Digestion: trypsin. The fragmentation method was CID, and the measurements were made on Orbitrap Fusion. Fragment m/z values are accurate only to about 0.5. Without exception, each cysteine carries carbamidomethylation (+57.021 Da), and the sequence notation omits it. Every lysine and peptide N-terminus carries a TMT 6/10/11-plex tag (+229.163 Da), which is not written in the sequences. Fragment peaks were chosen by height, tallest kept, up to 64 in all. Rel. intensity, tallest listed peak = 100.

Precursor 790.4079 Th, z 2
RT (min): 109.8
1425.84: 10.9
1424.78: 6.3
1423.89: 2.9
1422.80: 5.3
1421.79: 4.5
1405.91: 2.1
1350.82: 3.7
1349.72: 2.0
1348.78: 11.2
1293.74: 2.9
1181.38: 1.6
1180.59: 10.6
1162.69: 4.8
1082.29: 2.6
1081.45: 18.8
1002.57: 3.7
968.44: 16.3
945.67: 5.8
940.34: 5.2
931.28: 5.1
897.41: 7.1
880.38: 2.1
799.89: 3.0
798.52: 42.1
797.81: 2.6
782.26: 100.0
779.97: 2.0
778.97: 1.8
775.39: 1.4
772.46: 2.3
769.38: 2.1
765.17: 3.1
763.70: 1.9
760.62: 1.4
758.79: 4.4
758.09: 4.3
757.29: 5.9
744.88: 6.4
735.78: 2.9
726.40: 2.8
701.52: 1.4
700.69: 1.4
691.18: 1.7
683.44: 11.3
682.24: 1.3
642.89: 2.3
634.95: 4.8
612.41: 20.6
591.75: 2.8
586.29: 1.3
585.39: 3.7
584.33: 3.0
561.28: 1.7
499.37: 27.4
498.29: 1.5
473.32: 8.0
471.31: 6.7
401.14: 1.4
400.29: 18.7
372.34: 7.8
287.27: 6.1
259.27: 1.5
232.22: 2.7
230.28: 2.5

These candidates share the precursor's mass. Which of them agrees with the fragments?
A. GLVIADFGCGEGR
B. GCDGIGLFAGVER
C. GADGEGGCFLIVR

GLVIADFGCGEGR, candidate A.

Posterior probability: 0.99
Fragment assignments:
| m/z | ion |
|---|---|
| 782.26 | y7 |
| 798.52 | b6 |
| 499.37 | b3 |
| 612.41 | b4 |
| 1081.45 | y10 |
| 400.29 | b2 |
| 968.44 | y9 |
| 683.44 | b5 |
| 1348.78 | b11 |
| 1180.59 | y11 |
| 372.34 | a2 |
| 897.41 | y8 |
| 471.31 | a3 |
| 287.27 | b1 |
| 945.67 | b7 |
| 1162.69 | b9 |
| 1002.57 | b8 |
| 1293.74 | y12 |
| 232.22 | y2 |
| 1082.29 | y10 13C |
| 880.38 | y8-NH3 |
| 1349.72 | b11 13C |
| 259.27 | a1 |